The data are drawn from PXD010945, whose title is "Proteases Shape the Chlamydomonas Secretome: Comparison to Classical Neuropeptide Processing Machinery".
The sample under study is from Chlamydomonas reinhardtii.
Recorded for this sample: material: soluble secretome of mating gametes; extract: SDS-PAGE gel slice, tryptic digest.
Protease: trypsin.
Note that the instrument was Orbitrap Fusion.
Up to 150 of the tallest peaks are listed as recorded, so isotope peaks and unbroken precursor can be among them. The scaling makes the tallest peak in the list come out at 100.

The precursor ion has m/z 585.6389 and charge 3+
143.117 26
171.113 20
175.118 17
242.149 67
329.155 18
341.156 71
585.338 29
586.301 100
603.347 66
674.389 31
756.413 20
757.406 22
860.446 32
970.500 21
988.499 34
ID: LQPTQAQQDAASELVR
Match probability: 0.90
Alternatives: none
Molecular formula: C73H123N23O27
Theoretical neutral mass: 1753.8959 Da
Precursor mass error: -0.6 ppm
Share of listed intensity explained: 47%
Bonds covered: 6 of 15
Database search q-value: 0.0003
Protein: Uncharacterized protein (CHLRE_10g423800v5, A8ICD8)
Protein positions: 707-722
Explained peaks: 175.118 y1 | 242.149 b2 | 603.347 y5 | 674.389 y6 | 860.446 y8 | 970.500 y9-H2O | 988.499 y9